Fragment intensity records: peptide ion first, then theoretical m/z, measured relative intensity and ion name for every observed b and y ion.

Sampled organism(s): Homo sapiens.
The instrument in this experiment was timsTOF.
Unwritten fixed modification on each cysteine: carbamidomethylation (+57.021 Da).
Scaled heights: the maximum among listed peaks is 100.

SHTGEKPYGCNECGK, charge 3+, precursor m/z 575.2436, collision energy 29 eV
326.146 92 b3
364.165 77 y3
383.167 22 b4
542.713 75 y9++
607.250 68 y5
640.305 11 b6
699.792 100 y12++
750.316 78 y13++
824.303 53 y7
987.366 17 y8
1084.419 36 y9

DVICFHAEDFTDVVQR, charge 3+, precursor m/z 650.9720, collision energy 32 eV
402.246 27 y3
488.217 100 b4
501.314 47 y4
658.815 63 y11++
717.389 64 y6
812.365 42 y13++
868.907 53 y14++
1087.451 33 b9
1179.564 18 y10
1234.520 12 b10

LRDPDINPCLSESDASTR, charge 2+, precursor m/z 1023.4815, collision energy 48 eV
385.219 89 b3
434.236 54 y4
597.299 100 b5
636.295 10 y6
765.337 97 y7
824.426 34 b7

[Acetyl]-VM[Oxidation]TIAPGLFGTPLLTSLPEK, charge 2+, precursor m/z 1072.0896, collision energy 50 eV
373.208 84 y3
573.324 100 y5
574.291 93 b5
674.372 49 y6
997.593 69 y9
1098.641 52 y10
1155.662 32 y11
1415.814 21 y13
1569.889 57 y15
1640.926 49 y16

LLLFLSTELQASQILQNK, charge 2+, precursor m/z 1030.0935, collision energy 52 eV
227.175 91 b2
261.156 46 y2
340.259 100 b3
389.214 35 y3
487.328 35 b4
502.298 22 y4
600.412 23 b5
615.382 27 y5
687.444 22 b6
830.473 26 y7
901.510 39 y8
917.534 11 b8
1029.569 71 y9
1142.653 23 y10
1271.695 33 y11
1459.775 4 y13

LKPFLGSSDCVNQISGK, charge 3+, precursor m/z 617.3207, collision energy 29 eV
291.166 34 y3
404.250 47 y4
453.229 42 y8++
486.307 21 b4
510.743 54 y9++
532.309 20 y5
553.271 100 b10++
599.392 21 b5
646.352 20 y6
656.413 32 b6
723.856 25 b13++
743.445 9 b7
745.420 18 y7
804.888 45 y15++
830.477 17 b8
868.935 22 y16++
905.451 31 y8
945.504 20 b9
1020.478 20 y9
1105.535 14 b10
1107.510 20 y10

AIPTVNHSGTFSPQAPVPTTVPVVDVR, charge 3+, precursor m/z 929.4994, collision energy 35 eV
274.187 33 y2
482.297 22 b5
493.287 19 y9++
541.814 58 y10++
591.348 30 y11++
596.340 5 b6
639.874 73 y12++
675.393 52 y13++
684.404 85 y6
719.360 38 b14++
733.399 31 b7
754.878 100 b15++
787.949 41 y15++
803.405 46 b16++
820.431 22 b8
831.465 21 y16++
852.939 37 b17++
884.520 30 y8
951.989 19 b19++
978.500 22 b10
984.033 23 y19++
985.568 35 y9
1002.513 6 b20++
1052.047 30 b21++
1082.620 37 y10
1125.569 16 b11
1150.108 36 b23++
1181.689 44 y11
1212.601 29 b12
1278.742 40 y12
1437.712 33 b14
1508.749 18 b15
1704.870 11 b17

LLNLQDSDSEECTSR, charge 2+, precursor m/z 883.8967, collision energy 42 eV
341.218 93 b3
454.302 100 b4
697.388 79 b6
868.346 96 y7
1185.432 60 y10

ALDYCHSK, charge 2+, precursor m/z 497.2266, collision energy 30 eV
234.145 25 y2
300.155 17 b3
371.204 26 y3
531.234 27 y4
694.298 56 y5
809.325 100 y6
922.409 19 y7

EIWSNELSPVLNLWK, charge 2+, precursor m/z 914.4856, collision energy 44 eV
243.134 98 b2
333.192 100 y2
429.213 81 b3
516.245 67 b4
560.319 58 y4
673.403 85 y5
759.331 85 b6
772.472 84 y6
869.524 58 y7
956.556 95 y8

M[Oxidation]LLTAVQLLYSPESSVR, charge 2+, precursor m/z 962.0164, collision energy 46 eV
261.127 48 b2
361.219 42 y3
374.211 88 b3
448.251 77 y4
475.258 61 b4
546.296 37 b5
577.294 100 y5
645.364 50 b6
674.347 22 y6
761.379 72 y7
773.423 18 b7
886.507 36 b8
924.442 45 y8
1037.526 55 y9
1150.610 51 y10
1278.669 23 y11
1377.737 17 y12
1448.774 8 y13
1549.822 46 y14

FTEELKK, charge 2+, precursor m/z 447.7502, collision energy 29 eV
275.208 51 y2
388.292 39 y3
507.209 27 b4
517.334 79 y4
646.377 22 y5
747.425 100 y6
748.388 19 b6

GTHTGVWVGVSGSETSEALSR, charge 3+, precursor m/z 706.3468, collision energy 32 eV
262.151 10 y2
288.161 16 y5++
296.135 22 b3
370.180 30 b7++
375.235 42 y3
382.201 19 y7++
397.183 11 b4
419.714 18 b8++
446.272 36 y4
448.225 23 b9++
454.204 13 b5
490.238 9 y9++
497.759 33 b10++
518.749 10 y10++
541.275 41 b11++
553.273 29 b6
562.265 20 y11++
569.786 21 b12++
575.315 47 y5
611.799 52 y12++
613.302 13 b13++
640.310 13 y13++
662.347 56 y6
677.823 27 b14++
689.844 9 y14++
728.347 21 b15++
739.352 55 b7
763.394 74 y7
771.863 18 b16++
782.884 16 y15++
836.384 12 b17++
838.421 73 b8
871.903 21 b18++
892.437 51 y8
895.442 100 b9
979.469 13 y9
979.982 14 y19++
994.510 47 b10
1036.491 42 y10
1081.542 10 b11
1123.523 58 y11
1138.564 17 b12
1222.591 2 y12
1225.596 4 b13
1279.612 8 y13